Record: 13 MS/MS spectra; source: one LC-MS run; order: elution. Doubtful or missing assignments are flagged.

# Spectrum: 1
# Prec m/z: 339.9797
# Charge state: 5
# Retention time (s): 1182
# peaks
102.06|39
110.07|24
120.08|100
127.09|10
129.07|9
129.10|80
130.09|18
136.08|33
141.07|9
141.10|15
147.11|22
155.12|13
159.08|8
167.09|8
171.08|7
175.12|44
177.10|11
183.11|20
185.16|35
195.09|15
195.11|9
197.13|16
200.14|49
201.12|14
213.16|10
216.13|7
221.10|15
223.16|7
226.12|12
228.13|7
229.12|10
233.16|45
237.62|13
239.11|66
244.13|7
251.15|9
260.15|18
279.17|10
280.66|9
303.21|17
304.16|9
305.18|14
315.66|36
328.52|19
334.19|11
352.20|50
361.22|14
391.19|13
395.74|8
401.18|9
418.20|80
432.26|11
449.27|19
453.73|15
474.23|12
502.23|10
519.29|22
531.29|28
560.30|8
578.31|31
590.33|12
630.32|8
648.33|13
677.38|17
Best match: THLPDKEQVESERK, probability 0.99
Source protein: Thymosin beta (BOX15_Mlig018236g1, A0A267EH22)
Neutral mass: 1694.862 Da
Ions assigned: 102.06 immonium E | 110.07 immonium H | 129.10 y1-H2O | 130.09 y1-NH3 | 147.11 y1 | 221.10 b2-H2O | 239.11 b2 | 260.15 y4++ | 303.21 y2 | 315.66 y5-H2O++ | 334.19 b3-H2O | 352.20 b3 | 432.26 y3 | 502.23 int. ESER | 519.29 y4 | 630.32 y5-H2O | 648.33 y5

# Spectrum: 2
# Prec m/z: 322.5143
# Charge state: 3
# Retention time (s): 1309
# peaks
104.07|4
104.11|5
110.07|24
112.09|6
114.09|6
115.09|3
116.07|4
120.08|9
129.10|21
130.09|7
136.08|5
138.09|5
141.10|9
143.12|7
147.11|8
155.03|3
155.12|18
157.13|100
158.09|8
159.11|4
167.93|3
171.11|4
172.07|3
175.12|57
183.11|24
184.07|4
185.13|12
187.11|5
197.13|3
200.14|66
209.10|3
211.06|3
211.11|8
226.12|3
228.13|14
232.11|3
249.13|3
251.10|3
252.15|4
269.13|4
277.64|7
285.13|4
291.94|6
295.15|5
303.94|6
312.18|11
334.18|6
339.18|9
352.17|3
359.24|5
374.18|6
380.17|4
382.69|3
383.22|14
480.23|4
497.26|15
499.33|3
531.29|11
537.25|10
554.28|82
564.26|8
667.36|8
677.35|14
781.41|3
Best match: AINLGNAHR, probability 0.99
Neutral mass: 964.521 Da
Ions assigned: 110.07 immonium H | 112.09 immonium R-NH3 | 143.12 int. LG-CO | 157.13 a2 | 158.09 y1-NH3 | 171.11 int. LG | 172.07 int. GN | 175.12 y1 | 185.13 b2 | 200.14 int. IN-CO | 209.10 int. AH | 228.13 int. IN | 249.13 y4++ | 269.13 y5-NH3++ | 277.64 y5++ | 295.15 y2-NH3 | 312.18 y2 | 334.18 y6++ | 380.17 int. GNAH | 382.69 y7-NH3++ | 383.22 y3 | 480.23 y4-NH3 | 497.26 y4 | 537.25 y5-NH3 | 554.28 y5 | 667.36 y6 | 781.41 y7

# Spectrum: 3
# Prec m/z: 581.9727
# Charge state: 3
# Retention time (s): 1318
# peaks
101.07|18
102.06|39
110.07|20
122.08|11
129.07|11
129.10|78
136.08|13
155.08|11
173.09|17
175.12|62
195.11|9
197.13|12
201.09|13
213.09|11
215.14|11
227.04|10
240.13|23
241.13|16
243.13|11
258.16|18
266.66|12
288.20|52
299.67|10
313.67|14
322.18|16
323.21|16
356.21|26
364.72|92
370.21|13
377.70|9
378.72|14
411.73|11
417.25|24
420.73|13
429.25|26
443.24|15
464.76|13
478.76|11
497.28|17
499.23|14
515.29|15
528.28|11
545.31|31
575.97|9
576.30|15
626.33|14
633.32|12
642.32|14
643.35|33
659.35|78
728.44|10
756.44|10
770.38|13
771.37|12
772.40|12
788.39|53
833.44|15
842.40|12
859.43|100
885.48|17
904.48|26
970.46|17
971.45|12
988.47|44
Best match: TRKEQLEAENQELR, probability 0.99
Source protein: c-Myc-binding protein (BOX15_Mlig003992g1, A0A267DXN0)
Neutral mass: 1742.896 Da
Ions assigned: 101.07 immonium Q | 102.06 immonium E | 173.09 int. EA-CO | 175.12 y1 | 201.09 int. EA | 215.14 int. LE-CO | 241.13 b2-NH3 | 243.13 int. LE | 258.16 b2 | 288.20 y2 | 313.67 b5-NH3++ | 322.18 b5++ | 370.21 b6-NH3++ | 378.72 b6++ | 417.25 y3 | 443.24 b7++ | 478.76 b8++ | 497.28 b4-H2O | 515.29 b4 | 528.28 y4-NH3 | 545.31 y4 | 575.97 parent-H2O+++ | 576.30 parent-NH3+++ | 626.33 b5-NH3 | 642.32 y5-NH3 | 643.35 b5 | 659.35 y5 | 728.44 a6 | 756.44 b6 | 770.38 y6-H2O | 771.37 y6-NH3 | 788.39 y6 | 842.40 y7-NH3 | 859.43 y7 | 885.48 b7 | 970.46 y8-H2O | 971.45 y8-NH3 | 988.47 y8

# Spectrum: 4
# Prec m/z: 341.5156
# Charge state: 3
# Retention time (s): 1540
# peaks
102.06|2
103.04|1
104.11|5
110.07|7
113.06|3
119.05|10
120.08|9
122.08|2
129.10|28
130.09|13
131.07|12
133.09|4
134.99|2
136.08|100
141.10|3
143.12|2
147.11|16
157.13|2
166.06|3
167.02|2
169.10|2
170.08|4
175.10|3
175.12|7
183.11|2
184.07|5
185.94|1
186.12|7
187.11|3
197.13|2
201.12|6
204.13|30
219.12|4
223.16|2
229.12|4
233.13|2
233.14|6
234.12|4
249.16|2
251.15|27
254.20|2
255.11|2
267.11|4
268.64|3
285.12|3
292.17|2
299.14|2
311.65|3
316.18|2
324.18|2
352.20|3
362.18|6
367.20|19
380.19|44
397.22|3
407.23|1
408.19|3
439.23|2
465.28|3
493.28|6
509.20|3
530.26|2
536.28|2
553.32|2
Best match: LHEIYYGK, probability 0.99
Neutral mass: 1021.525 Da
Ions assigned: 102.06 immonium E | 110.07 immonium H | 129.10 y1-H2O | 130.09 y1-NH3 | 136.08 immonium Y | 147.11 y1 | 186.12 y2-H2O | 187.11 y2-NH3 | 204.13 y2 | 223.16 a2 | 251.15 b2 | 267.11 int. HE | 352.20 a3 | 362.18 b3-H2O | 367.20 y3 | 380.19 b3 | 465.28 a4 | 493.28 b4 | 530.26 y4

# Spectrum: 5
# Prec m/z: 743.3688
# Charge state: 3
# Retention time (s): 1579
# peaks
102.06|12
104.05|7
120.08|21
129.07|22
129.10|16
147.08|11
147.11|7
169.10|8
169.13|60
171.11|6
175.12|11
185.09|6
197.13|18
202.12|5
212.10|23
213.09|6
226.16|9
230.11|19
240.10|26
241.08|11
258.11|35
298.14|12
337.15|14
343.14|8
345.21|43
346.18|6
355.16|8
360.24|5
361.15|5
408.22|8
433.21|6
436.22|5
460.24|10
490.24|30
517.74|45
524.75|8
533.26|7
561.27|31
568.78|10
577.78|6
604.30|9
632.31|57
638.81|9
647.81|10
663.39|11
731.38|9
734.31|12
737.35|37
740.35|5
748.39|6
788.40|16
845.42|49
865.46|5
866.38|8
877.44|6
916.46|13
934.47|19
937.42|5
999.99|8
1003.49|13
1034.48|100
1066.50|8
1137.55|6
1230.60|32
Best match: QTMPERPATAAASAGGVAAGSGGGR, probability 0.99
Neutral mass: 2227.085 Da
Ions assigned: 102.06 immonium E | 104.05 immonium M | 175.12 y1 | 202.12 a2 | 212.10 b2-H2O | 213.09 b2-NH3 | 230.11 b2 | 343.14 b3-H2O | 346.18 y4 | 361.15 b3 | 433.21 y5 | 490.24 y6 | 533.26 b10-H2O++ | 561.27 y7 | 568.78 b11-H2O++ | 577.78 b11++ | 604.30 b12-H2O++ | 632.31 y8 | 647.81 b13-H2O++ | 731.38 y9 | 740.35 b16-H2O++ | 788.40 y10 | 845.42 y11 | 877.44 y21-NH3++ | 916.46 y12 | 934.47 y22++ | 999.99 y23++ | 1003.49 y13 | 1066.50 b10-NH3
Another precursor seems to contribute: EQPVPAEPYSENK/2 at m/z 744.36, with 147.11 y1 | 258.11 b2 | 355.16 b3 | 737.35 y6 | 866.38 y7 | 937.42 y8 | 1034.48 y9 | 1230.60 y11

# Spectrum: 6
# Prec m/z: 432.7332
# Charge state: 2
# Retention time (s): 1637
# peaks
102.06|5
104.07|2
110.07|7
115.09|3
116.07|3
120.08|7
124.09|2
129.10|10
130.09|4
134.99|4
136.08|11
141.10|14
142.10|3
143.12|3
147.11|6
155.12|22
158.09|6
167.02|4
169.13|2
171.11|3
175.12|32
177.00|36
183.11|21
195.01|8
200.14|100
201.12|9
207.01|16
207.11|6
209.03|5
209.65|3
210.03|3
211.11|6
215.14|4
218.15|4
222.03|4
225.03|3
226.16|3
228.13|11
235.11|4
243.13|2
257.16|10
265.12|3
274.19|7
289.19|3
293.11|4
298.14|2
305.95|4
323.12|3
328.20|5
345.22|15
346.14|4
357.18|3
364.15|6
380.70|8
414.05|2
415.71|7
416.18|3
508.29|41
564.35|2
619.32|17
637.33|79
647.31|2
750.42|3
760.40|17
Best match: NIEYAVR, probability 0.99
Neutral mass: 863.452 Da
Ions assigned: 102.06 immonium E | 136.08 immonium Y | 143.12 int. AV-CO | 158.09 y1-NH3 | 171.11 int. AV | 175.12 y1 | 200.14 a2 | 207.11 int. YA-CO | 211.11 b2-NH3 | 215.14 int. IE-CO | 228.13 b2 | 235.11 int. YA | 243.13 int. IE | 257.16 y2-NH3 | 265.12 int. EY-CO | 274.19 y2 | 293.11 int. EY | 328.20 y3-NH3 | 345.22 y3 | 346.14 int. EYA-H2O | 357.18 b3 | 364.15 int. EYA | 508.29 y4 | 619.32 y5-H2O | 637.33 y5 | 750.42 y6

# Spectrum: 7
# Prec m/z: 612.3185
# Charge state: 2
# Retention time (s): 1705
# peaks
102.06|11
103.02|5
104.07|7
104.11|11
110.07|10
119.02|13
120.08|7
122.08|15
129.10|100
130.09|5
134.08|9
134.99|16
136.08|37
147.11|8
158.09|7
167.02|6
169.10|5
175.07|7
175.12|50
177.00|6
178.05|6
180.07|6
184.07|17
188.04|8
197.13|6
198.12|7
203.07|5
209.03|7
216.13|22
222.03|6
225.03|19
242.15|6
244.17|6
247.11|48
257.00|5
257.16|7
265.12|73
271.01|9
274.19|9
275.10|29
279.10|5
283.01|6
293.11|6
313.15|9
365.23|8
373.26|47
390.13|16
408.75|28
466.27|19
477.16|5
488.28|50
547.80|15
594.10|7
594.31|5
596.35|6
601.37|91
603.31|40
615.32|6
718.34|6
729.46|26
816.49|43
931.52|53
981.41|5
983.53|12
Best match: EYDSKLDVVR, probability 0.99
Neutral mass: 1222.622 Da
Ions assigned: 102.06 a1 | 136.08 immonium Y | 158.09 y1-NH3 | 175.07 int. DS-CO | 175.12 y1 | 198.12 int. SK-H2O | 203.07 int. DS | 216.13 int. SK | 257.16 y2-NH3 | 265.12 a2 | 274.19 y2 | 275.10 b2-H2O | 279.10 int. YD | 293.11 b2 | 365.23 y6++ | 373.26 y3 | 390.13 b3-H2O | 408.75 y7++ | 466.27 y8++ | 477.16 b4-H2O | 488.28 y4 | 547.80 y9++ | 601.37 y5 | 603.31 parent-H2O++ | 718.34 b6-H2O | 729.46 y6 | 816.49 y7 | 931.52 y8

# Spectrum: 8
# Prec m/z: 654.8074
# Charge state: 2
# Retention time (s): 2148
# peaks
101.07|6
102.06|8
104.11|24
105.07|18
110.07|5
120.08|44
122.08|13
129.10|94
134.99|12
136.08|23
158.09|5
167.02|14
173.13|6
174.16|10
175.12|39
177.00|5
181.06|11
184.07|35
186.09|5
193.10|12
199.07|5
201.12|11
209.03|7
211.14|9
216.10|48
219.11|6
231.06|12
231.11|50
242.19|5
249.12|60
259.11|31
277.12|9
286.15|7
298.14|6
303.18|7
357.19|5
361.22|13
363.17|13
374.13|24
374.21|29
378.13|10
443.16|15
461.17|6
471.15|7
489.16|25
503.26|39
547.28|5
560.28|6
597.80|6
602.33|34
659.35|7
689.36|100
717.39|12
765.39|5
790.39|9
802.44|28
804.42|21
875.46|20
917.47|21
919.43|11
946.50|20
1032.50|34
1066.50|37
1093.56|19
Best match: EFDDLSVEAQR, probability 0.99
Neutral mass: 1307.600 Da
Ions assigned: 101.07 immonium Q | 102.06 a1 | 120.08 immonium F | 158.09 y1-NH3 | 173.13 int. LS-CO | 175.12 y1 | 201.12 int. LS | 231.06 int. DD | 249.12 a2 | 259.11 b2-H2O | 277.12 b2 | 286.15 y2-NH3 | 303.18 y2 | 357.19 y3-NH3 | 374.13 b3-H2O | 374.21 y3 | 378.13 int. FDD | 489.16 b4-H2O | 503.26 y4 | 602.33 y5 | 689.36 y6 | 802.44 y7 | 917.47 y8 | 1032.50 y9
Another precursor seems to contribute: IKFEMEQNLR/2 at m/z 654.34, with 242.19 b2 | 659.35 y5 | 790.39 y6 | 919.43 y7 | 1066.50 y8

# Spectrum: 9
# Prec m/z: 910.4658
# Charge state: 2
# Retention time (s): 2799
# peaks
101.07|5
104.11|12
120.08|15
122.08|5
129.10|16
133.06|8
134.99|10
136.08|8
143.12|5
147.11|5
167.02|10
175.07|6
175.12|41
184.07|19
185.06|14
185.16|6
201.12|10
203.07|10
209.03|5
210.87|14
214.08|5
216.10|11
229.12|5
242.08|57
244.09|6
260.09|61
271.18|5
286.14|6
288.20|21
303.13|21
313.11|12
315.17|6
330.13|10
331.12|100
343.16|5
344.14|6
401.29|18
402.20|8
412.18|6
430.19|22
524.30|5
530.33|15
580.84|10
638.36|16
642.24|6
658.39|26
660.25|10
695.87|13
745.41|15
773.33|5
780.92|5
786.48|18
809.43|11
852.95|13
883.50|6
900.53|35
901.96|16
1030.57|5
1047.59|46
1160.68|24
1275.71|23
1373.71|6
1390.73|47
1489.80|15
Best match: DSGAVDDLFNKQEILR, probability 0.99
Neutral mass: 1818.917 Da
Ions assigned: 101.07 immonium Q | 120.08 immonium F | 175.07 a2 | 175.12 y1 | 185.06 b2-H2O | 201.12 int. DL-CO | 203.07 b2 | 216.10 int. SGA | 229.12 int. DL | 242.08 b3-H2O | 260.09 b3 | 271.18 y2-NH3 | 286.14 int. AVD | 288.20 y2 | 303.13 a4 | 313.11 b4-H2O | 315.17 int. SGAV | 330.13 int. VDD | 331.12 b4 | 343.16 int. GAVD | 344.14 int. DDL | 401.29 y3 | 402.20 a5 | 412.18 b5-H2O | 430.19 b5 | 524.30 y8++ | 530.33 y4 | 580.84 y9++ | 638.36 y10++ | 642.24 b7-H2O | 658.39 y5 | 660.25 b7 | 695.87 y11++ | 745.41 y12++ | 773.33 b8 | 780.92 y13++ | 786.48 y6 | 809.43 y14++ | 852.95 y15++ | 883.50 y7-NH3 | 900.53 y7 | 901.96 parent-NH3++ | 1030.57 y8-NH3 | 1047.59 y8 | 1160.68 y9 | 1275.71 y10 | 1373.71 y11-NH3 | 1390.73 y11 | 1489.80 y12

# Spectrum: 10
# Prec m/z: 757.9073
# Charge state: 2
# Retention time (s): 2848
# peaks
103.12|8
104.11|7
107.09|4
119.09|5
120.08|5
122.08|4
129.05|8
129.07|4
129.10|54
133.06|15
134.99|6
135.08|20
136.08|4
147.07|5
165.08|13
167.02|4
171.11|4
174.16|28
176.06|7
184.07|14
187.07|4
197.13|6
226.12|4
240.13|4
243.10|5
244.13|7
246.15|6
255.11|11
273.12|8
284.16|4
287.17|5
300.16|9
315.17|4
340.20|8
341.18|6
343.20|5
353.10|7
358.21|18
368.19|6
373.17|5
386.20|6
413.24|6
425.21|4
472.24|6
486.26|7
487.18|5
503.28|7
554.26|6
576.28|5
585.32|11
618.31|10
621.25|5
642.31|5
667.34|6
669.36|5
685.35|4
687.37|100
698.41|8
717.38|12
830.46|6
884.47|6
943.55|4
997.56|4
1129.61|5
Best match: AGSGLGELIVDKELN, probability 0.99
Neutral mass: 1513.800 Da
Ions assigned: 129.07 b2 | 133.06 y1 | 246.15 y2 | 255.11 b4-H2O | 273.12 b4 | 300.16 int. LGE | 315.17 int. GSGL | 343.20 int. VDK | 358.21 a5 | 368.19 b5-H2O | 373.17 int. DKE | 386.20 b5 | 413.24 int. LGEL | 425.21 b6-H2O | 472.24 int. VDKE | 486.26 y4-NH3 | 503.28 y4 | 554.26 b7-H2O | 618.31 y5 | 667.34 b8-H2O | 685.35 b8 | 717.38 y6 | 830.46 y7 | 943.55 y8 | 1129.61 y10

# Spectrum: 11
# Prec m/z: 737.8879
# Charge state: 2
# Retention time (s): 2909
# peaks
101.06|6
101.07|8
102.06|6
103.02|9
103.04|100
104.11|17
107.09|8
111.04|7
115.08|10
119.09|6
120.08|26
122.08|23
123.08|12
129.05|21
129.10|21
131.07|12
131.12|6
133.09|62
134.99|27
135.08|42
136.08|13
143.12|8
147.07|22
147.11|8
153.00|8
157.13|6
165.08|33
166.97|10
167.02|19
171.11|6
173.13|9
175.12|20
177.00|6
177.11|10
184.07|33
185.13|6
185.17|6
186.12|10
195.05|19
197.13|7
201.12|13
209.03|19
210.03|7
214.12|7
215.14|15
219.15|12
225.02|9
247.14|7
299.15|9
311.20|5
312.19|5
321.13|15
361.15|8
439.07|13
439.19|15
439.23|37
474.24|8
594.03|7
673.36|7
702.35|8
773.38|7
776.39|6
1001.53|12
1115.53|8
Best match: NVM[Oxidation]LSQILDQAAR, probability 0.65; or another sequence or form, probability 0.35
Neutral mass: 1473.761 Da
Ions assigned: 101.07 immonium Q | 175.12 y1 | 186.12 a2 | 214.12 b2 | 361.15 b3 | 474.24 b4 | 673.36 y6 | 1001.53 y9

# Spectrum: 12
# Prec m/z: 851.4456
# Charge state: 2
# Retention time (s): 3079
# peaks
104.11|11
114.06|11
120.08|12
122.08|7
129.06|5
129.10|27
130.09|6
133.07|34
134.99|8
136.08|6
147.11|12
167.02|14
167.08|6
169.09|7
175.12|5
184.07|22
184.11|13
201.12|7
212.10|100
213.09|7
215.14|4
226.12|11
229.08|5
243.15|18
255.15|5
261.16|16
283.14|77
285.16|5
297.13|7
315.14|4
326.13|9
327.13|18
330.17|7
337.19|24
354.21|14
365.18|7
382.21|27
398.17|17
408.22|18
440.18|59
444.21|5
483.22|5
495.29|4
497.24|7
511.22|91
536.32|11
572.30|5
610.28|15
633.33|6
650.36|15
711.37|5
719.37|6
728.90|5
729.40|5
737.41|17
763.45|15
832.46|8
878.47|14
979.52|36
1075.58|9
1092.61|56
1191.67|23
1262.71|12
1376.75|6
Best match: [Acetyl]-ADPNAVLTDINKFNK, probability 0.99
Source protein: Thymosin beta (BOX15_Mlig018236g1, A0A267EH22)
Neutral mass: 1700.877 Da
Ions assigned: 114.06 b1 | 120.08 immonium F | 129.10 y1-H2O | 130.09 y1-NH3 | 147.11 y1 | 184.11 int. PN-CO | 212.10 int. PN | 213.09 int. DP | 215.14 int. LT | 229.08 b2 | 243.15 y2-H2O | 261.16 y2 | 283.14 int. PNA | 285.16 int. NAV | 326.13 b3 | 327.13 int. DPN | 330.17 int. LTD | 382.21 int. PNAV | 398.17 int. DPNA | 408.22 y3 | 440.18 b4 | 444.21 int. TDIN | 483.22 a5 | 495.29 int. PNAVL | 511.22 b5 | 536.32 y4 | 610.28 b6 | 633.33 y5-NH3 | 650.36 y5 | 728.90 y13-NH3++ | 729.40 y13-NH3++ isotope | 737.41 y13++ | 763.45 y6 | 878.47 y7 | 979.52 y8 | 1075.58 y9-NH3 | 1092.61 y9 | 1191.67 y10 | 1262.71 y11 | 1376.75 y12

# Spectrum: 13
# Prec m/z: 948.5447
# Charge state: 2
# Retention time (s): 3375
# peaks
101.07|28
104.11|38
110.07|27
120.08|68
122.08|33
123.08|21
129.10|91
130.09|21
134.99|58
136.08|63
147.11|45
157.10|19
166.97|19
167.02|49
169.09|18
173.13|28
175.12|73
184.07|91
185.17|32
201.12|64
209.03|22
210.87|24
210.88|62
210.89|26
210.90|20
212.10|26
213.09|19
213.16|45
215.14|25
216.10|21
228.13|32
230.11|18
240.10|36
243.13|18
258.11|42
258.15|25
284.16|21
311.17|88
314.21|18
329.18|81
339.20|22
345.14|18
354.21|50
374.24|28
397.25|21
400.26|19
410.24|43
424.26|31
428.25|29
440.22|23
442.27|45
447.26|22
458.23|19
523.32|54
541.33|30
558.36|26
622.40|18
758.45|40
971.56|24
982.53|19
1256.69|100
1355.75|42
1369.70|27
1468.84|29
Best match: VGATVLVGEVNVAEALVQK, probability 0.99
Neutral mass: 1895.075 Da
Ions assigned: 101.07 immonium Q | 129.10 a2 | 130.09 y1-NH3 | 147.11 y1 | 157.10 b2 | 212.10 int. GAT-H2O | 228.13 b3 | 230.11 int. GAT | 258.15 y2-NH3 | 311.17 b4-H2O | 314.21 int. TVL | 329.18 b4 | 374.24 y3 | 400.26 a5 | 410.24 b5-H2O | 428.25 b5 | 523.32 b6-H2O | 541.33 b6 | 558.36 y5 | 622.40 b7-H2O | 758.45 y7 | 971.56 y9 | 1256.69 y12 | 1355.75 y13 | 1468.84 y14

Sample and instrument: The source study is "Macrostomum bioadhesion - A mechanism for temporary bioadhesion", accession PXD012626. organism=Macrostomum lignano. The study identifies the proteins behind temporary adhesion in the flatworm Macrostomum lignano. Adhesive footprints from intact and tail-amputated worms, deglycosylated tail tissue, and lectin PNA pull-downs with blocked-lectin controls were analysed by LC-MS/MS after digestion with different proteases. Conditions of this sample: strain: DV1. The digest was prepared with trypsin. Precursors were fragmented using HCD; instrument: Q Exactive.